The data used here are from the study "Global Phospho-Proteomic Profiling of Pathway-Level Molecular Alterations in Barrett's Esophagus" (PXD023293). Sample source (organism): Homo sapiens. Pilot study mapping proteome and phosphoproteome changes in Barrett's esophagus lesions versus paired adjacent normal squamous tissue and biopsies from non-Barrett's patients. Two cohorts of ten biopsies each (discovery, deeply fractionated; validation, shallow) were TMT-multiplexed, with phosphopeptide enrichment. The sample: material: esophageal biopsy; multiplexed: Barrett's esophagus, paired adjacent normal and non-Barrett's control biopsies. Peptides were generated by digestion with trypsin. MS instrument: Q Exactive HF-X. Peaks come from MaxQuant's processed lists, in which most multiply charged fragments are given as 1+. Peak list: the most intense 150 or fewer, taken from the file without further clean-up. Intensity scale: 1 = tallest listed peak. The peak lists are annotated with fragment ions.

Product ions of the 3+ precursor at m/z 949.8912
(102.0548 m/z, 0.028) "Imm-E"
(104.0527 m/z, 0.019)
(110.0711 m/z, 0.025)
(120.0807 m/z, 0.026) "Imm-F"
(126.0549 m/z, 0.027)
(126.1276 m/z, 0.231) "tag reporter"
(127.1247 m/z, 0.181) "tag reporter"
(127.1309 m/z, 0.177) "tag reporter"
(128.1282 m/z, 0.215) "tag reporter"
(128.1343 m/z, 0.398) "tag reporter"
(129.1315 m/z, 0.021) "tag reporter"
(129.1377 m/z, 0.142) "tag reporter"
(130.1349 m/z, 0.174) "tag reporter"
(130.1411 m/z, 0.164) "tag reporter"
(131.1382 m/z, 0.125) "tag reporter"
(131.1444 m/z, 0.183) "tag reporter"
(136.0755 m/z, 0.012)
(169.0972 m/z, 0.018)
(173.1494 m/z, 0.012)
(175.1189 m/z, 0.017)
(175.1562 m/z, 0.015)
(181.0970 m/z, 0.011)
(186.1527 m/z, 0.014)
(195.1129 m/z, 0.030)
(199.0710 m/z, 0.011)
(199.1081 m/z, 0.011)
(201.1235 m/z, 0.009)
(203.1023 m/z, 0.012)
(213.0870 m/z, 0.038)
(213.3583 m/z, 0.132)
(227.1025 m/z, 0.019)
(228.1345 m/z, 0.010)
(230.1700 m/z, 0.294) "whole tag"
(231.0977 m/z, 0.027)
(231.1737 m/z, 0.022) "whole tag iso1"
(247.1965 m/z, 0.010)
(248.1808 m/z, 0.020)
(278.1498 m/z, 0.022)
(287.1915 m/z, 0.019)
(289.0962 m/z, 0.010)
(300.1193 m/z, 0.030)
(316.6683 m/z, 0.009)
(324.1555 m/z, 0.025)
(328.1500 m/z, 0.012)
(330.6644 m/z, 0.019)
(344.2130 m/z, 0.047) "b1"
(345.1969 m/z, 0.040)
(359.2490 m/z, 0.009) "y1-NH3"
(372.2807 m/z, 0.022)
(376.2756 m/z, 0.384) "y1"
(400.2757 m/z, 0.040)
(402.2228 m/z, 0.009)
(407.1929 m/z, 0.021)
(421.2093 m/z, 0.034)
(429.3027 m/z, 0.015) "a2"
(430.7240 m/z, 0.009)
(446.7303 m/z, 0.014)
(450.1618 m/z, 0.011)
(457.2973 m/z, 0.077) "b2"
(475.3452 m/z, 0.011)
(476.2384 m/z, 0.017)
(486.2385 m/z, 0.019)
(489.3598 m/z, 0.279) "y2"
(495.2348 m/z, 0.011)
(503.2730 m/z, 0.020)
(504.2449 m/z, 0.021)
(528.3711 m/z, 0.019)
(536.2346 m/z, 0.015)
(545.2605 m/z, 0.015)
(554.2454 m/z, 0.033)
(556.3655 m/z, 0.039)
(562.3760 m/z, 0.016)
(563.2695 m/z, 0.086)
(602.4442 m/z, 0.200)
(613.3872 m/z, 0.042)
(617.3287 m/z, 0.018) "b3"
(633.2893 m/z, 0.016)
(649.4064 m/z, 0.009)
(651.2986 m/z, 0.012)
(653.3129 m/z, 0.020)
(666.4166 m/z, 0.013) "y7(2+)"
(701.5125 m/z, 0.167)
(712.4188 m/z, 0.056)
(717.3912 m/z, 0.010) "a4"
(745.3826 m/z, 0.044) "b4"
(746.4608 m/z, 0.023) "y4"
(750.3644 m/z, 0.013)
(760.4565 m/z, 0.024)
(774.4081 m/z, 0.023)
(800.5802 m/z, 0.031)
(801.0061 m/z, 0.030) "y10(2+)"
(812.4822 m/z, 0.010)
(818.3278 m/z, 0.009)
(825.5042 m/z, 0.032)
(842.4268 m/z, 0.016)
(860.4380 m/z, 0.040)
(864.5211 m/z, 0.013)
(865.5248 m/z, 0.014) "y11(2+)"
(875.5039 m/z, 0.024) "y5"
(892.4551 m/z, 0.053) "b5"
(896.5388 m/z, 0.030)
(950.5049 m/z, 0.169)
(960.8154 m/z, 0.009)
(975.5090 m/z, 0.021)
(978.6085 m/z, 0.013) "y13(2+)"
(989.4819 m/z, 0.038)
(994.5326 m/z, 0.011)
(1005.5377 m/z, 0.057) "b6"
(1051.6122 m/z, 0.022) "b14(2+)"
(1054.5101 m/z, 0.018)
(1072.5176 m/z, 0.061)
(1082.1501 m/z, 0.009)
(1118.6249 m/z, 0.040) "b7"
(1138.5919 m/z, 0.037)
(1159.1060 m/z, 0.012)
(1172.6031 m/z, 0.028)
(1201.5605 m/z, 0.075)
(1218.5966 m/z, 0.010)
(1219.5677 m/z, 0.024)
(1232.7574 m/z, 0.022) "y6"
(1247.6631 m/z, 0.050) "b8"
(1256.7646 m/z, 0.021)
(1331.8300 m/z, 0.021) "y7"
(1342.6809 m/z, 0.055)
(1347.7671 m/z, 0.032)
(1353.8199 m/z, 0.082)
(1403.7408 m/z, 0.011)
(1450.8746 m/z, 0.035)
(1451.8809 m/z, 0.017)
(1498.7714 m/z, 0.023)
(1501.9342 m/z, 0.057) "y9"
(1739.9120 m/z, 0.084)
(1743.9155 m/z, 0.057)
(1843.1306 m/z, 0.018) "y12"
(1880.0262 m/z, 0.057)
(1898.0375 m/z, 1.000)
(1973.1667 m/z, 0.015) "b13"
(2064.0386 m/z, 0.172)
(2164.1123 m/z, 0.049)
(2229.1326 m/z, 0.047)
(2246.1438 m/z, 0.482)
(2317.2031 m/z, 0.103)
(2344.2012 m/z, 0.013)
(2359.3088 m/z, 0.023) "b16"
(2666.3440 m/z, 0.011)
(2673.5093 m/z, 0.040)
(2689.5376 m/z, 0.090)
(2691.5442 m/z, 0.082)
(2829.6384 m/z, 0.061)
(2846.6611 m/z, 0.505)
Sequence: (+229.16)-NIC(+57.02)QFLLEVGIVK(+229.16)EEQLK(+229.16)
Confidence: 0.99
Other candidates: none close
Mods: a TMT 6/10/11-plex tag on the N-terminus, carbamidomethylation on C3, a TMT 6/10/11-plex tag on K13 and a TMT 6/10/11-plex tag on K18
Molecular formula: C121[13C]12H222N27[15N]3O35S
Precursor error: -1.1 ppm
Taxon: Homo sapiens
Order taken from the database: G10-I11, E15-Q16